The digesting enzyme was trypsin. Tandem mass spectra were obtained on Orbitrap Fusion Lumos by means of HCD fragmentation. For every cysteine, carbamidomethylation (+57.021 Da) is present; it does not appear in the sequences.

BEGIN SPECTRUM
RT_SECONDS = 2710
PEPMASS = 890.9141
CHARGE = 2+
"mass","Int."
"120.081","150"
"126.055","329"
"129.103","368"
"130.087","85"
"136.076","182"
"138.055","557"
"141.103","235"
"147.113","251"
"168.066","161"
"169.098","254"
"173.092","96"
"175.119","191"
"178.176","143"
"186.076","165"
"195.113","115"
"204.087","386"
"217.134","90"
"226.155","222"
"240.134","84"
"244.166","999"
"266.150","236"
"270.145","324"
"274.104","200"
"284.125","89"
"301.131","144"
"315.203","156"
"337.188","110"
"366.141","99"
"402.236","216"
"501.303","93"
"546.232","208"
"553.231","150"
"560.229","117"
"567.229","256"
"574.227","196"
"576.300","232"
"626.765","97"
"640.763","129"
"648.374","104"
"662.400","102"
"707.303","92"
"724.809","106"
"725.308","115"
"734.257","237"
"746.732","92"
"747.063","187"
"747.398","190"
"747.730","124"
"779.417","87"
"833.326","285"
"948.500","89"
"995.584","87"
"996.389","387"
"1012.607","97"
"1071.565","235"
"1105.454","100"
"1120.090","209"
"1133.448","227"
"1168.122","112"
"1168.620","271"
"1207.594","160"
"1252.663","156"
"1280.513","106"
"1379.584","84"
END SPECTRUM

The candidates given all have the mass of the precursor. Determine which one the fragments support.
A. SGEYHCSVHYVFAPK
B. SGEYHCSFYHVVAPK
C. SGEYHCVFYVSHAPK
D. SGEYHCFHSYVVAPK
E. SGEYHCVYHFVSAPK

Select E (SGEYHCVYHFVSAPK). The matched b and y ions number 7 for A, 7 for B, 9 for C, 7 for D and 18 for E.

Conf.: high, 99%
Peaks accounted for: 147.113 is y1, 244.166 is y2, 315.203 is y3, 402.236 is y4, 501.303 is y5, 648.374 is y6, 948.500 is y8, 1207.594 is y10, 274.104 is b3, 574.227 is b5, 734.257 is b6, 833.326 is b7, 996.389 is b8, 1133.448 is b9, 567.229 is b9 2+, 1280.513 is b10, 640.763 is b10 2+, 1379.584 is b11, 129.103 is y1-H2O, 130.087 is y1-NH3, 226.155 is y2-H2O, 724.809 is b12-H2O 2+, 546.232 is a5, 1105.454 is a9, 560.229 is int YHCV, 120.081 is Imm-F, 136.076 is Imm-Y, 725.308 is b12-H2O 2+ isotope